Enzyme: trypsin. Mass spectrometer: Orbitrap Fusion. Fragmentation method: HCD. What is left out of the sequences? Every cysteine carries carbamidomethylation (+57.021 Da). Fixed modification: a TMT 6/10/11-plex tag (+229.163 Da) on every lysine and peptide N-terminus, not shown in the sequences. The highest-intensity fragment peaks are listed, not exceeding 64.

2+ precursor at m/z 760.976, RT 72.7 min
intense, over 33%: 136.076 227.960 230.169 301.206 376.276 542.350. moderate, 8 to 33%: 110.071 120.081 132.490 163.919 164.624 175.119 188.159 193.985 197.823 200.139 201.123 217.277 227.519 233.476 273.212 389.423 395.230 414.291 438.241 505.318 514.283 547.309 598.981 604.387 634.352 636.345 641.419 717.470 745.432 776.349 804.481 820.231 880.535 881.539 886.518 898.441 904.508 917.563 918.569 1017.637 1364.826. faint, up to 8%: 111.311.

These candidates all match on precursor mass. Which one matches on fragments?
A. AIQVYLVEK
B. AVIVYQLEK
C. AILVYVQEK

AIQVYLVEK, candidate A. Matching the b and y ions to the spectrum gives 11 for A, 3 for B and 4 for C.

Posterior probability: 99%
Matched peaks:
- 376.276: y1
- 505.318: y2
- 604.387: y3
- 717.470: y4
- 880.535: y5
- 301.206: b1
- 414.291: b2
- 542.350: b3
- 641.419: b4
- 804.481: b5
- 917.563: b6
- 273.212: a1
- 136.076: immonium Y
- 230.169: tag ion